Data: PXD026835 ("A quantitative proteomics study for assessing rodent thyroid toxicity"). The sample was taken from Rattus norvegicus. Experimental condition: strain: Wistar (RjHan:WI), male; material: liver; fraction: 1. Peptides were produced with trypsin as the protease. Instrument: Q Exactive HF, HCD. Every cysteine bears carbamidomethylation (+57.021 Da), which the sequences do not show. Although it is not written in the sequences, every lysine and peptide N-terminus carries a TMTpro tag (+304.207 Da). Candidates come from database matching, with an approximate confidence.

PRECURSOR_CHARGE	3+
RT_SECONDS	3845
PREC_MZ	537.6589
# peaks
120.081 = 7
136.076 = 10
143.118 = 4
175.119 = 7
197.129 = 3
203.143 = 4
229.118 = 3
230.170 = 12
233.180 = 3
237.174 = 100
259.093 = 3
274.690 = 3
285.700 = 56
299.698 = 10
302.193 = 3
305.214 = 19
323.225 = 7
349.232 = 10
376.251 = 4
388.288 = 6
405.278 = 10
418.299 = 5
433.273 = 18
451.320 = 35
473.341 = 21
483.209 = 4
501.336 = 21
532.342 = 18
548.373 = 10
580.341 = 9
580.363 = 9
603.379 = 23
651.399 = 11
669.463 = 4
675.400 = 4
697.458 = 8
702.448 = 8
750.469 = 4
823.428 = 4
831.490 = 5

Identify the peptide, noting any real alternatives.
QVAVEELSK, confident, 99%

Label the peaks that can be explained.
y1 451.320; b1 433.273; b2 532.342; b3 603.379; b4 702.448; b5 831.490; a1 405.278; tag ion 305.214

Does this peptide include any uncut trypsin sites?
None were missed.